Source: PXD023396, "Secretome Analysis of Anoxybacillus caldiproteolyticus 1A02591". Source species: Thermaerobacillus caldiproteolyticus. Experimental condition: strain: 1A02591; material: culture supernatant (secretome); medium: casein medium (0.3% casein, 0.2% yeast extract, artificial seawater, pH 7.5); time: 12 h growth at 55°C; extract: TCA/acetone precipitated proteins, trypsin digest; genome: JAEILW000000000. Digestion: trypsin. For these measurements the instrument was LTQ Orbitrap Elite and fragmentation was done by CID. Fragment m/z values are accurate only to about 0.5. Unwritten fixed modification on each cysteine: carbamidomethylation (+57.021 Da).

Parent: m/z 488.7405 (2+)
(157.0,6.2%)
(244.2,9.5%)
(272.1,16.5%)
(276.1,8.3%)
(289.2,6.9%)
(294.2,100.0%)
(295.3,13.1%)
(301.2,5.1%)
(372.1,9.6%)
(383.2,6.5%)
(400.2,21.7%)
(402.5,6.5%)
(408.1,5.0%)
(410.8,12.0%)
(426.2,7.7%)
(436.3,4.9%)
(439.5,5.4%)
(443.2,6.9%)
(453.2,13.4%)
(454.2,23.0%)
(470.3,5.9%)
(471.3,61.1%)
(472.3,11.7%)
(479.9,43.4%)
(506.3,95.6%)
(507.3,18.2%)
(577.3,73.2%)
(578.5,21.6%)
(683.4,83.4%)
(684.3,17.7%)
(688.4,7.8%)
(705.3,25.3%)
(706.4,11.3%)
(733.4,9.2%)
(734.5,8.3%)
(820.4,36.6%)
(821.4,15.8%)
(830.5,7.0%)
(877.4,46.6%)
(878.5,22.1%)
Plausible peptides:
1) VGDQAPDFK (confident, 99%)
Modified residues: none
Chemical formula: C43H65N11O15
Precursor error: +0.3 ppm
Intensity explained: 92%
Protein: Thiol peroxidase (tpx, A0A7V9Z4D3)
Protein positions: 20-28
Observed mass: 975.466 Da
Interpreted peaks: 157.0 [b2+] | 244.2 [a3+] | 272.1 [b3+] | 276.1 [y2-H2O+] | 289.2 [y5++] | 294.2 [y2+] | 383.2 [b4-NH3+] | 400.2 [b4+] | 410.8 [y7++] | 439.5 [y8++] | 443.2 [a5+] | 453.2 [b5-H2O+] | 454.2 [b5-NH3+] | 471.3 [b5+] | 472.3 [b5+ M+1] | 479.9 [prec-H2O++] | 506.3 [y4+] | 507.3 [y4+ M+1] | 577.3 [y5+] | 578.5 [y5+ M+1] | 683.4 [b7+] | 684.3 [b7+ M+1] | 688.4 [y6-NH3+] | 705.3 [y6+] | 706.4 [y6+ M+1] | 820.4 [y7+] | 821.4 [y7+ M+1] | 830.5 [b8+] | 877.4 [y8+] | 878.5 [y8+ M+1]